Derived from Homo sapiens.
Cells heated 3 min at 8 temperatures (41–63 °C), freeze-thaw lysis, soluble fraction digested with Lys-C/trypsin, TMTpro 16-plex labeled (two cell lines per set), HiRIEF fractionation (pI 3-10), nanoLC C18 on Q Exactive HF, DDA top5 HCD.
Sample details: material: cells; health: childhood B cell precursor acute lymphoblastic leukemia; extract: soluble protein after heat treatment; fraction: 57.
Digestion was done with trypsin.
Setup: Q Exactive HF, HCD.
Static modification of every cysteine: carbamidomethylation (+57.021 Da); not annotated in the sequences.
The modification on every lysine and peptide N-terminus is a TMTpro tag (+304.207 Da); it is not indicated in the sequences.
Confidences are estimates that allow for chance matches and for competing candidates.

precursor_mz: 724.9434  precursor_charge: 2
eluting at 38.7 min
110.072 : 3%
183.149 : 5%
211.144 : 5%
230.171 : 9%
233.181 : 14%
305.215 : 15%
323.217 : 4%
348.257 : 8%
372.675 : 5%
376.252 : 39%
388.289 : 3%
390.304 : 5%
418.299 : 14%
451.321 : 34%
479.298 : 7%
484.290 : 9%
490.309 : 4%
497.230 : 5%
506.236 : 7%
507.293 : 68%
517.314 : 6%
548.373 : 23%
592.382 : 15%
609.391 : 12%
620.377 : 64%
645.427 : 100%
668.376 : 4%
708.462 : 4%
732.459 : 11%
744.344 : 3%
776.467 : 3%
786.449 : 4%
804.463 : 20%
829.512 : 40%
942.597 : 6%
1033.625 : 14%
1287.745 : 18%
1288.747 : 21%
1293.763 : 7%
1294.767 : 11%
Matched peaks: 451.321 = y1; 548.373 = y2; 645.427 = y3; 732.459 = y4; 829.512 = y5; 942.597 = y6; 376.252 = b1; 507.293 = b2; 620.377 = b3; 804.463 = b5; 786.449 = b5-H2O; 348.257 = a1; 479.298 = a2; 592.382 = a3; 776.467 = a5; 183.149 = int(LP-CO); 211.144 = int(LP); 305.215 = tag ion
Match: AMLPSPPK [99%]
Molecular formula: C54[13C]14H115N11[15N]4O16S
Backbone bonds with an ion: 7 of 7
Observed mass: 1447.872 Da
Cleavage: one end was not made by the enzyme
Order not fixed by the main ion series: none